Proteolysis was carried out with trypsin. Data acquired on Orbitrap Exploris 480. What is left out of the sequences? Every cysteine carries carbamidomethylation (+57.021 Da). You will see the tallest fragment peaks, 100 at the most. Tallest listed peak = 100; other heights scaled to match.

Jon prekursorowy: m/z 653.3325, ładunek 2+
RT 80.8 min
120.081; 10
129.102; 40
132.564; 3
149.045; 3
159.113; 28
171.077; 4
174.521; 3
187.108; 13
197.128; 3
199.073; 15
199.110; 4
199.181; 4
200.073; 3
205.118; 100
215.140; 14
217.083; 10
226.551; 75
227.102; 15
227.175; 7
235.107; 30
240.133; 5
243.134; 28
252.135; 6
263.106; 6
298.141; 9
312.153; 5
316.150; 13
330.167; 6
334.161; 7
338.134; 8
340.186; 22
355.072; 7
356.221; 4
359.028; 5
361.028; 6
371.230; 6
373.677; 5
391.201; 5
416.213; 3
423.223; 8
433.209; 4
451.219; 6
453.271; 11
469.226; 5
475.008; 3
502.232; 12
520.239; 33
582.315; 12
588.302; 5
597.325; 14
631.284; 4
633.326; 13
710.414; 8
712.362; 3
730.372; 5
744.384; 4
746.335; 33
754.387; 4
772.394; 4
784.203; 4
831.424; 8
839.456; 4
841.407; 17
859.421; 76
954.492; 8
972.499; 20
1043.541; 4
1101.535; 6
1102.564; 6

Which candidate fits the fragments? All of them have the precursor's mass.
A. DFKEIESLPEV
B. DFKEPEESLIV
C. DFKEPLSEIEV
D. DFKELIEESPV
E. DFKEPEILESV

E; DFKEPEILESV.

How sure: 0.99
Annotation:
- 120.08: imm F
- 187.11: y2-H2O+
- 199.07: ES-H2O internal
- 199.11: EP-CO internal
- 199.18: IL-CO internal
- 205.12: y2+
- 215.14: EI-CO internal
- 217.08: ES internal
- 227.10: EP internal
- 227.18: IL internal
- 235.11: a2+
- 243.13: EI internal
- 263.11: b2+
- 312.15: LES-H2O internal
- 316.15: y3-H2O+
- 330.17: LES internal
- 334.16: y3+
- 340.19: PEI internal
- 356.22: EIL internal
- 373.68: b6++
- 391.20: b3+
- 453.27: PEIL internal
- 469.23: EPEI internal
- 502.23: b4-H2O+
- 520.24: b4+
- 582.32: PEILE internal
- 746.34: b6+
- 831.42: a7+
- 841.41: b7-H2O+
- 859.42: b7+
- 954.49: b8-H2O+
- 972.50: b8+
- 1043.54: y9+
- 1101.54: b9+